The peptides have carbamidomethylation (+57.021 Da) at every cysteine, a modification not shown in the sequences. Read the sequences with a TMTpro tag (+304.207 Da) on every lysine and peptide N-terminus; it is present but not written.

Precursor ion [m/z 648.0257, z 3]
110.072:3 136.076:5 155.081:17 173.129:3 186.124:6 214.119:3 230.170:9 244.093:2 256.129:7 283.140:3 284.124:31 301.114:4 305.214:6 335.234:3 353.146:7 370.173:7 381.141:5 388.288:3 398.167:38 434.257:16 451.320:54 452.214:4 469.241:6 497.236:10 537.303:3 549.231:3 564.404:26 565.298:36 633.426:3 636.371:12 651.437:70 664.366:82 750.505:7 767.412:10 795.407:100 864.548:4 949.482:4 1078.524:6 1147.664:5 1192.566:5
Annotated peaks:
ion	m/z
internal-PG	155.081
internal-NV-CO	186.124
internal-NV	214.119
internal-EN	244.093
internal-PGE	284.124
internal-GEN	301.114
whole tag	305.214
internal-PGEN	398.167
b1	434.257
y1	451.320
internal-PGENV	497.236
a2	537.303
y2	564.404
b2	565.298
y3-H2O	633.426
a3	636.371
y3	651.437
b3	664.366
y4	750.505
a4	767.412
b4	795.407
y5	864.548
b6	949.482
b7	1078.524
y8	1147.664
b8	1192.566
Possible identities:
1) EMVMPGENVSLK, probability 0.99
Chemical formula: C72[13C]14H146N16[15N]4O25S2; Precursor error: -0.4 ppm; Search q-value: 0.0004; Organism: Python bivittatus; Measured neutral mass: 1941.055 Da; Order not fixed by the main ion series: P5-G6

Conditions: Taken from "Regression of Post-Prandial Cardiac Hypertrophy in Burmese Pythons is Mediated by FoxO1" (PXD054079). The analysed material came from Python bivittatus. Conditions of this sample: material: heart ventricle tissue; mixed: pooled feeding timepoints (TMT multiplex). Proteolytic enzyme: trypsin. Spectrometer: Q Exactive HF-X. Multiply charged fragments may be listed at their singly charged m/z, since the data were charge-deconvoluted.